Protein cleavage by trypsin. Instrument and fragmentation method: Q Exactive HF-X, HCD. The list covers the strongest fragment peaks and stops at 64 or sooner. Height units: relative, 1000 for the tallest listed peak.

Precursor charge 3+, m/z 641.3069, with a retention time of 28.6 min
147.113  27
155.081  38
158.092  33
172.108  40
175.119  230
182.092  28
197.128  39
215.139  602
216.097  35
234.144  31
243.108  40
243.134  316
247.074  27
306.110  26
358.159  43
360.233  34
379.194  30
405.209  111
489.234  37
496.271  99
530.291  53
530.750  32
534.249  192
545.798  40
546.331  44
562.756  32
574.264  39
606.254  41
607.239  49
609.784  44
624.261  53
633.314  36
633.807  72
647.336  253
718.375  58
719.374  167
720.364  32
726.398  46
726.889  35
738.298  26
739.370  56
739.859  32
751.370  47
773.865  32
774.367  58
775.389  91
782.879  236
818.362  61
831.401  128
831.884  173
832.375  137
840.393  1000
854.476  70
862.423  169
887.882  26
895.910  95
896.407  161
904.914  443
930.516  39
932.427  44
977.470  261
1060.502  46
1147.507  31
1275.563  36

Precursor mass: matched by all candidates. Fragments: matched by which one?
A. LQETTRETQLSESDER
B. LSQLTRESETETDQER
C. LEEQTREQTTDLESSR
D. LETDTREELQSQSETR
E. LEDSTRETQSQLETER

Best fit: E
b and y ion matches: 2 for A, 2 for B, 5 for C, 5 for D and 18 for E.

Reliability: 0.99
Identified fragments: y1+ 175.119, y3+ 405.209, y4+ 534.249, y5+ 647.336, y6+ 775.389, y7+ 862.423, y12++ 739.370, y13++ 782.879, y14++ 840.393, y15++ 904.914, b2+ 243.134, b3+ 358.159, b8+ 932.427, b9+ 1060.502, b9++ 530.750, b10+ 1147.507, b10++ 574.264, b11+ 1275.563, y1-NH3+ 158.092, y6-H2O++ 379.194, y13-H2O++ 773.865, y13-NH3++ 774.367, y14-NH3++ 831.884, y15-H2O++ 895.910, y15-NH3++ 896.407, a2+ 215.139, internal QS 216.097